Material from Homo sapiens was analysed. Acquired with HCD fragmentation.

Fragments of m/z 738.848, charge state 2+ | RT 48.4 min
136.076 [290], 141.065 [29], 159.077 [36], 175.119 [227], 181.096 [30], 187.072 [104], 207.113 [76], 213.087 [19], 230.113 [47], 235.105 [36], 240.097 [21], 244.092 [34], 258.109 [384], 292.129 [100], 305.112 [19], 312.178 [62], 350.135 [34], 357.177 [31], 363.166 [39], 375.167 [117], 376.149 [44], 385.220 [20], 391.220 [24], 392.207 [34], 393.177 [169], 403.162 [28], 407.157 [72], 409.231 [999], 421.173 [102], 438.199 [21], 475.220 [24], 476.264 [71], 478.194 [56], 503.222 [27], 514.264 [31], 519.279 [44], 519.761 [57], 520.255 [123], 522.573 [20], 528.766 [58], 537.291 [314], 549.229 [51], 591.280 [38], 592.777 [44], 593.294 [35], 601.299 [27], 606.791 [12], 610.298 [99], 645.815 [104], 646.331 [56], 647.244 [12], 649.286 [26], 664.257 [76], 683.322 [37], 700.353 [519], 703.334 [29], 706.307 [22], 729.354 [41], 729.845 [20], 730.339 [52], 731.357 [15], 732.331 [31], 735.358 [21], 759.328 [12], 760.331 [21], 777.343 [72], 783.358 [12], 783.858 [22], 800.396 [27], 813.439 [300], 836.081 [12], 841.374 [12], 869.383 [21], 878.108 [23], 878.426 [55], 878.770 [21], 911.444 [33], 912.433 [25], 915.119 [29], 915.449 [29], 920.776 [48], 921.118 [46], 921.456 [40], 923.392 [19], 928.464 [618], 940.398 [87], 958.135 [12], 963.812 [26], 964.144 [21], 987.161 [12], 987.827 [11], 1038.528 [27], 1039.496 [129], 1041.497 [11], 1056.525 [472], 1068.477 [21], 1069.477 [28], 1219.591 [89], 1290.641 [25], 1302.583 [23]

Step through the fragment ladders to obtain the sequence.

Charge 2+ and m/z 738.848 put the neutral mass of the precursor at 1475.681 Da.

From a start of water plus a proton (19.018), the y ions read from the C-terminal end:
y1 175.119: +156.101 = R
y2 312.178: +137.059 = H
y3 409.231: +97.053 = P
y4 537.291: +128.060 = Q
y5 700.353: +163.062 = Y
y6 813.439: +113.086 = L/I
y7 928.464: +115.025 = D
y8 1056.525: +128.061 = Q
y9 1219.591: +163.066 = Y
From the final y ion to the whole peptide (MH+): 257.10 = a gap, perhaps A + W, or C(+57.02) + P, or E + Q

b ladder (N-terminus first), start = proton (1.007):
b? 187.072: +186.065 = a gap, perhaps W, or A + D, or E + G
b? 258.109: +71.037 = A
b? 421.173: +163.064 = Y
b? 549.229: +128.056 = Q
b? 664.257: +115.028 = D
b? 777.343: +113.086 = L/I
b? 940.398: +163.055 = Y
b? 1302.583: +362.185 = a stretch of undetermined residues
What is left from the last b ion to MH+ less water: 156.10 = R

Sequence with mass gaps: [gap 186.065]AYQDLYQPHR. Mass does not tell L from I, so L stands for either.

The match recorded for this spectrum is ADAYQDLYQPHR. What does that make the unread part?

Gap 186.065 -> AD (186.064)
Its calculated mass is 1475.679 Da, and the precursor gives 1475.681.

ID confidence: 99%
Annotated peaks: 175.119 (y1 +R) | 312.178 (y2 +H) | 409.231 (y3 +P) | 537.291 (y4 +Q) | 700.353 (y5 +Y) | 813.439 (y6 +L) | 928.464 (y7 +D) | 1056.525 (y8 +Q) | 528.766 (y8(2+)) | 1219.591 (y9 +Y) | 610.298 (y9(2+)) | 645.815 (y10(2+) +A) | 703.334 (y11(2+) +D) | 187.072 (b2 +AD) | 258.109 (b3 +A) | 421.173 (b4 +Y) | 549.229 (b5 +Q) | 664.257 (b6 +D) | 777.343 (b7 +L) | 940.398 (b8 +Y) | 1302.583 (b11 +QPH) | 391.220 (y3-18) | 392.207 (y3-17) | 519.279 (y4-18) | 683.322 (y5-17) | 911.444 (y7-17) | 1039.496 (y8-17) | 519.761 (y8-18(2+)) | 240.097 (b3-18) | 403.162 (b4-18) | 759.328 (b7-18) | 159.077 (a2) | 230.113 (a3) | 393.177 (a4) | 729.845 (prec-18(2+)) | 730.339 (prec-17(2+)) | 244.092 (internal QD) | 292.129 (internal YQ) | 350.135 (internal DAY) | 357.177 (internal QDL) | 363.166 (internal AYQ) | 407.157 (internal YQD) | 478.194 (internal DAYQ) | 136.076 (imm. Y)